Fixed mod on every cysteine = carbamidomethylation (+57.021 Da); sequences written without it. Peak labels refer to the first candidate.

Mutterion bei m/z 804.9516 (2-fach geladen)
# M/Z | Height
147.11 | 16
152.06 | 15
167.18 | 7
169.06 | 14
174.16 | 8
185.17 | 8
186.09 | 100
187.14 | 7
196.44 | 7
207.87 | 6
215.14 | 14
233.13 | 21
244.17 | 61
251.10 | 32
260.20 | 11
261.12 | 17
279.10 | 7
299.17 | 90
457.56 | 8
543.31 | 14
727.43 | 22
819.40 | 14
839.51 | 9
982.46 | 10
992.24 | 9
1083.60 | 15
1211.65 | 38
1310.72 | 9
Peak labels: 147.11 is y1 +K, 244.17 is y2 +P, 543.31 is y5 +LAD, 727.43 is y7 +AL, 1083.60 is y10 +DQI, 1211.65 is y11 +Q, 1310.72 is y12 +V, 186.09 is b2 +GQ, 299.17 is b3 +L, 169.06 is b2-NH3
Best candidate: GQLVQDQIALLADPK (almost certain)
Chemical formula: C71H121N19O23 | Calculated mass: 1607.8883 Da | Error: +0.2 ppm | Intensity explained: 65% | Protein: Mediator of RNA polymerase II transcription subunit 13 (let-19, Q93442) | Position in protein: 248-262 | Neutral mass: 1607.889 Da | Order taken from the database: G1-Q2, D6-I8, A9-L10, L11-D13

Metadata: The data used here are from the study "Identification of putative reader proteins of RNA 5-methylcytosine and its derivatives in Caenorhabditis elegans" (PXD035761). The sample material stems from Caenorhabditis elegans. The sample was digested using trypsin. Acquisition was done on Q Exactive. The peak lists were processed by MaxQuant, which moves fragments of known charge to their 1+ m/z.